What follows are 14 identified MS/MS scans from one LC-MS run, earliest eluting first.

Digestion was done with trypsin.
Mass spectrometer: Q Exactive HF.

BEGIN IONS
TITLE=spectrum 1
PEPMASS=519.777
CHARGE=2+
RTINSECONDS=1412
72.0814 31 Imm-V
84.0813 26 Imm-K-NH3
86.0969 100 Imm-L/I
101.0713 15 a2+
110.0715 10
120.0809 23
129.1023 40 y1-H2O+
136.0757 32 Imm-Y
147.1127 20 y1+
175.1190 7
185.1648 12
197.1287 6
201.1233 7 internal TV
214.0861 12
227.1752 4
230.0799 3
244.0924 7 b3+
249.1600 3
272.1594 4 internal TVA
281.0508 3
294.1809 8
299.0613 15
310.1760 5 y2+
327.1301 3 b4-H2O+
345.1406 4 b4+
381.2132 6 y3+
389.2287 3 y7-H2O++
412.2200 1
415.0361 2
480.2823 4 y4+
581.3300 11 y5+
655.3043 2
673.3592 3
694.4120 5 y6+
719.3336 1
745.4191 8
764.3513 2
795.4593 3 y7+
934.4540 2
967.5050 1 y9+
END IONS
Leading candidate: AGDTITVAYK (99%)
Calculated mass: 1037.5393 Da

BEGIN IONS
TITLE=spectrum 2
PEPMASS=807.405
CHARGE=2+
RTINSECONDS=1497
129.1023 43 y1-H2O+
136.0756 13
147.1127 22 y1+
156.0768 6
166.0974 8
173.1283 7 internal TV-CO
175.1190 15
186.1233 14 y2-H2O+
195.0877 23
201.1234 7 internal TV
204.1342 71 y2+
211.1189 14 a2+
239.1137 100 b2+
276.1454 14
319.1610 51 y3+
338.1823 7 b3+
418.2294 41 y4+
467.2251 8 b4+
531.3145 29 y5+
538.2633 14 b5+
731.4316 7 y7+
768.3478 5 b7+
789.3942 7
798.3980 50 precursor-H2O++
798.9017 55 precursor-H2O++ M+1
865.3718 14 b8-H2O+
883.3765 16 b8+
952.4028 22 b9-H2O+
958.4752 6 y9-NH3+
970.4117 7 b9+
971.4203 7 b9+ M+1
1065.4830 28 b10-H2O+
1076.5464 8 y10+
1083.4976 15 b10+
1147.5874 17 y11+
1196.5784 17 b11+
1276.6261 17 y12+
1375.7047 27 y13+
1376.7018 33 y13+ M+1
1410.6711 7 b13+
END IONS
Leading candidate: HTVEATEDSIIVDGK (99%)
Calculated mass: 1612.7944 Da

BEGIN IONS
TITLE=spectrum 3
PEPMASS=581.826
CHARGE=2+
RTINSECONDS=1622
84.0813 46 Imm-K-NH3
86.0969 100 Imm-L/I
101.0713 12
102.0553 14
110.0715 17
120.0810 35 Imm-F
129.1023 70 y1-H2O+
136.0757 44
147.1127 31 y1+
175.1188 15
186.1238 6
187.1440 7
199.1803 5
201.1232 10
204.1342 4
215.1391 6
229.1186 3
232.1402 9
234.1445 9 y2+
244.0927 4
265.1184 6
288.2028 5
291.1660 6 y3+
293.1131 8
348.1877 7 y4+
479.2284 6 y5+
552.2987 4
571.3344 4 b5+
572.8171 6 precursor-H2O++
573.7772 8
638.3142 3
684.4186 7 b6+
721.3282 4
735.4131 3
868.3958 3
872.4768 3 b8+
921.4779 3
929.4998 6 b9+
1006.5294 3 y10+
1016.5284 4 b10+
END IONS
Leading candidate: RPFVAIMGGSK (99%)
Calculated mass: 1161.6328 Da

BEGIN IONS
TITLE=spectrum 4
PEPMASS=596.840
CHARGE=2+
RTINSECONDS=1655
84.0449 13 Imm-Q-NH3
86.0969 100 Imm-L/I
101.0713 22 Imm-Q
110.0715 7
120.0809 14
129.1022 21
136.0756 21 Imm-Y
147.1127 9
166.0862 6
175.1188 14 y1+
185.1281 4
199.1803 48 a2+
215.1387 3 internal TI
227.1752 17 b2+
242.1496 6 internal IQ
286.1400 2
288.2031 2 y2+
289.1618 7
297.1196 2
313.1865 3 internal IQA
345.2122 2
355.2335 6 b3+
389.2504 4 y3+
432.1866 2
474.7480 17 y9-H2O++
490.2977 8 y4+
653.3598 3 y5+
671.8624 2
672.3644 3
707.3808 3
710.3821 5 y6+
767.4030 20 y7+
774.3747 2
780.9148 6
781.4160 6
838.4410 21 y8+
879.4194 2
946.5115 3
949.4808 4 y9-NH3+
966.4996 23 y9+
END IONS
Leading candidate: IIQAGGYTTIR (99%)
Calculated mass: 1191.6612 Da

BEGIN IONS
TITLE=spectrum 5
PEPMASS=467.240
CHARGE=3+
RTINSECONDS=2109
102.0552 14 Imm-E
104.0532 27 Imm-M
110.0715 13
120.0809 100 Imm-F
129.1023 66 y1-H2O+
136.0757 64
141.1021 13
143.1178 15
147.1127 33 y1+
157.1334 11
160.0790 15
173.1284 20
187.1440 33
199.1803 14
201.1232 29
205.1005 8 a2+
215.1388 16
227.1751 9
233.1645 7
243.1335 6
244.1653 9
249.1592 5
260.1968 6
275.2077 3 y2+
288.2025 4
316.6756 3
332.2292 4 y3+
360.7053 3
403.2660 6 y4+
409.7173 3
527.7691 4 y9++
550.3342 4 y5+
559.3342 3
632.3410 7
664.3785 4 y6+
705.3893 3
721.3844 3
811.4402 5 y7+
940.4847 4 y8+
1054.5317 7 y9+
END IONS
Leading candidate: MTINEFNFAGKK (99%)
Calculated mass: 1398.6966 Da

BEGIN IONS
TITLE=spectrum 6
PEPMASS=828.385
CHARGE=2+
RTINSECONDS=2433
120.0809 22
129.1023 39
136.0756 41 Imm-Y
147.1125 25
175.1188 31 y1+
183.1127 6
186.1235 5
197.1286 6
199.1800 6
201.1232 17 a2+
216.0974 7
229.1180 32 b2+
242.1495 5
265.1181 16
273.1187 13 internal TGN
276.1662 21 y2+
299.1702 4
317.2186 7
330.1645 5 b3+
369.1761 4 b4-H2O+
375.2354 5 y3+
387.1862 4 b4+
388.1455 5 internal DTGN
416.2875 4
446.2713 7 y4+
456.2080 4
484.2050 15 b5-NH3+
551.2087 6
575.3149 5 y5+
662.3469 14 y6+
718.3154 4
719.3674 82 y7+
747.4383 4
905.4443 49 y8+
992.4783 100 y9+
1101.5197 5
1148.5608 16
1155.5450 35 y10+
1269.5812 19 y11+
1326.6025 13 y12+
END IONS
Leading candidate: LDTGNYSWGSEAVTR (99%)
Calculated mass: 1654.7587 Da

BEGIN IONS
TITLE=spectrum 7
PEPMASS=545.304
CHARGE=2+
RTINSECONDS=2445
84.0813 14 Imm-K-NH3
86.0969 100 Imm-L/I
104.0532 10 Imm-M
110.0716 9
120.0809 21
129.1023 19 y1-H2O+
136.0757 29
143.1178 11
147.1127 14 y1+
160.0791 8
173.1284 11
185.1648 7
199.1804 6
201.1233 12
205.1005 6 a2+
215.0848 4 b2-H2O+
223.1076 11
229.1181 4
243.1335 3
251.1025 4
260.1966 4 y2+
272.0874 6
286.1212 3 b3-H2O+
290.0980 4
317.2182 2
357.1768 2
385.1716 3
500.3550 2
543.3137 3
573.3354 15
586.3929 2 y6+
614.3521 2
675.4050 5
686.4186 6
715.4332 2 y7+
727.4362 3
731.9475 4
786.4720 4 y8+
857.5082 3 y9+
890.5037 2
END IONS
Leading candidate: MTAAEAAALIK (99%)
Calculated mass: 1088.5900 Da

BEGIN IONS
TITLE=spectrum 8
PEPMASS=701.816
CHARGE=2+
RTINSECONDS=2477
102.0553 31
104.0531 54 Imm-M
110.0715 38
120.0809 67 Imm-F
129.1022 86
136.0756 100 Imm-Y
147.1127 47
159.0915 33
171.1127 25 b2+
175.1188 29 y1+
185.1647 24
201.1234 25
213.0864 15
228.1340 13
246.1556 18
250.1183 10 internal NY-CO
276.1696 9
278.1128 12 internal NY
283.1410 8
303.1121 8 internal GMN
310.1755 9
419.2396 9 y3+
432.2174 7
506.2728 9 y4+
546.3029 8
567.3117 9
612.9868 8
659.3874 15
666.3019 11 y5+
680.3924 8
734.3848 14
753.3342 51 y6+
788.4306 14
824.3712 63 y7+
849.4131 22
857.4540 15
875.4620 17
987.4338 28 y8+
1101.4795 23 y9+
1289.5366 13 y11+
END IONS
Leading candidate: IGMNYASC[+57.0215]SPFR (99%)
Calculated mass: 1401.6169 Da

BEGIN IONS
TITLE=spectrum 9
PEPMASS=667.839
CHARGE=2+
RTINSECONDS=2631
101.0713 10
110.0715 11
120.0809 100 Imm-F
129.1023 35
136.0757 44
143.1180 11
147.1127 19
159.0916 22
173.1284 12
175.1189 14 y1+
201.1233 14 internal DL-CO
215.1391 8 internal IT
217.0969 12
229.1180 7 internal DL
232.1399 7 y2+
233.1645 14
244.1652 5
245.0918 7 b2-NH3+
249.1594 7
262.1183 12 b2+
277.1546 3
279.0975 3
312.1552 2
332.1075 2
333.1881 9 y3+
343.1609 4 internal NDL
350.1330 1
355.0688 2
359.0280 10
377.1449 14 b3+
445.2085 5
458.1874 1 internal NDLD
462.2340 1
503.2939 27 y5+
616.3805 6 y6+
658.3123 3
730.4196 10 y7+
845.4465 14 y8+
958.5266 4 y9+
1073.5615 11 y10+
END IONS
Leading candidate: FNDLDNIGITGR (99%)
Calculated mass: 1333.6626 Da

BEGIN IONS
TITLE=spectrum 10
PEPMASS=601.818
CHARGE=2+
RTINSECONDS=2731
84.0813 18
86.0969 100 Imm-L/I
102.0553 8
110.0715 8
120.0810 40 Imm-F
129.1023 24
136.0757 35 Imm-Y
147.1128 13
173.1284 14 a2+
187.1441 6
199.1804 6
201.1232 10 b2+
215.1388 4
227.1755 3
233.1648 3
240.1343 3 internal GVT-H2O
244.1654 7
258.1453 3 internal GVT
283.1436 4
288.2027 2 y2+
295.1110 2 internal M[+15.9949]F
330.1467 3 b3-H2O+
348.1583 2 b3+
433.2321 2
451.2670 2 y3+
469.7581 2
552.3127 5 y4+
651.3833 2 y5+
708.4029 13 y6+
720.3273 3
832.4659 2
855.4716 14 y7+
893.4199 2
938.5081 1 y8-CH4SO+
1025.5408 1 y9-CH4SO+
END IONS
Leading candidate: LSM[+15.9949]FGVTYLR (99%)
Calculated mass: 1201.6165 Da

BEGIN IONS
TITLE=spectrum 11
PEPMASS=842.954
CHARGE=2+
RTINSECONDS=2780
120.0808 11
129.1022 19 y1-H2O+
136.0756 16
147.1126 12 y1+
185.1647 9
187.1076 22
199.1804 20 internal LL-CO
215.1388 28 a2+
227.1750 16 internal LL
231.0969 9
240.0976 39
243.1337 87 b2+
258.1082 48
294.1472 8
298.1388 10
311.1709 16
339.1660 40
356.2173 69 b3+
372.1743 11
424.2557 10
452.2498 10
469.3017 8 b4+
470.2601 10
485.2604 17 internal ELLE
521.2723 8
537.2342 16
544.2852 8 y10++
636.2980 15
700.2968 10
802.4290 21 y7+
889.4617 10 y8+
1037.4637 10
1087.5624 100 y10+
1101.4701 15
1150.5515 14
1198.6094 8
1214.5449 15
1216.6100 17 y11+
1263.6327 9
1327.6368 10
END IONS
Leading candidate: LELLEPTSPESTIQK (99%)
Calculated mass: 1683.8931 Da
Likely also present: EQVIINTWYGGEM[+15.9949]K/2 at m/z 842.41, with b2+ 258.1082, y2+ 294.1472, b4+ 470.2601, y5+ 537.2342, y6+ 700.2968, y9+ 1101.4701, y10+ 1214.5449, y11+ 1327.6368

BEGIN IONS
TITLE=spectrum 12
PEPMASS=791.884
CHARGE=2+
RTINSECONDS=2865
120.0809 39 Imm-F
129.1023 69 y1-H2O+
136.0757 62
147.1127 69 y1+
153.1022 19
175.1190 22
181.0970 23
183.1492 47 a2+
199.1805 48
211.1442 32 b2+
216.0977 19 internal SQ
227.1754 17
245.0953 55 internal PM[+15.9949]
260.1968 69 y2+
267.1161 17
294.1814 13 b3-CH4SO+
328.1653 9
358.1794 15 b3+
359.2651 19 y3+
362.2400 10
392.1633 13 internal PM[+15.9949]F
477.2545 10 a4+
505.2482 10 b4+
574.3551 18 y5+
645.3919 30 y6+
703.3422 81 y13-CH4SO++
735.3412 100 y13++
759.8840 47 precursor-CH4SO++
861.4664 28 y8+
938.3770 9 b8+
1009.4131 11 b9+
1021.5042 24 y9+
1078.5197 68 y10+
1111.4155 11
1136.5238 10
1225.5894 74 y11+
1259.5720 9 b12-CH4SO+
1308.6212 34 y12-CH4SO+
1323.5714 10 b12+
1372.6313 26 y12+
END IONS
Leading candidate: LPM[+15.9949]FGC[+57.0215]TDASQVLK (99%)
Calculated mass: 1581.7531 Da

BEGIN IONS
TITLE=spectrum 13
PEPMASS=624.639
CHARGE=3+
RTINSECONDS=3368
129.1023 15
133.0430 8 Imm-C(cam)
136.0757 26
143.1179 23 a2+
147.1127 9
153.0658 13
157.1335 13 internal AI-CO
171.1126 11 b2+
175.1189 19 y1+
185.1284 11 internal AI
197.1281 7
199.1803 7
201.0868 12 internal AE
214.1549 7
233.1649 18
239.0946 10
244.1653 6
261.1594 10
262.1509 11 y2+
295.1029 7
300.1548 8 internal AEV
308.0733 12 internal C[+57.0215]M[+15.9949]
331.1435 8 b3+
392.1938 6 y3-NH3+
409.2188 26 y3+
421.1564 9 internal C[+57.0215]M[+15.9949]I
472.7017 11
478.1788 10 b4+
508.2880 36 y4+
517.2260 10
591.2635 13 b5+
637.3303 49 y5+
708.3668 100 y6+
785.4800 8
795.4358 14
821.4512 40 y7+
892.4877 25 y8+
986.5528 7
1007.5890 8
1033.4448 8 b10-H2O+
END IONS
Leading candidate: AVC[+57.0215]M[+15.9949]ISNSTAIAEVFSR (99%)
Calculated mass: 1870.8917 Da

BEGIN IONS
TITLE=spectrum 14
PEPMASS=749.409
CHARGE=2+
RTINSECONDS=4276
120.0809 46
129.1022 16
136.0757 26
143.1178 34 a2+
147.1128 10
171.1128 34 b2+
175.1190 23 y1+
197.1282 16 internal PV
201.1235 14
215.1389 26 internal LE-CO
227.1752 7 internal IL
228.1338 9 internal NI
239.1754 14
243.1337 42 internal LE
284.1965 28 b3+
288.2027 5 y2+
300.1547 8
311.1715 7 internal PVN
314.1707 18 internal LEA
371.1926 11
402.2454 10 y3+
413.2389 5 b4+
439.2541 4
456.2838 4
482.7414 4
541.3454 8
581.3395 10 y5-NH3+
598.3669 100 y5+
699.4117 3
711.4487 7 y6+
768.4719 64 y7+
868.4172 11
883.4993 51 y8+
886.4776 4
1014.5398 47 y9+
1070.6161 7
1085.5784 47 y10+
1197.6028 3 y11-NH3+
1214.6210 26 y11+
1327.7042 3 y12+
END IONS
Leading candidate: GILEAMDGLPVNIR (99%)
Calculated mass: 1496.8021 Da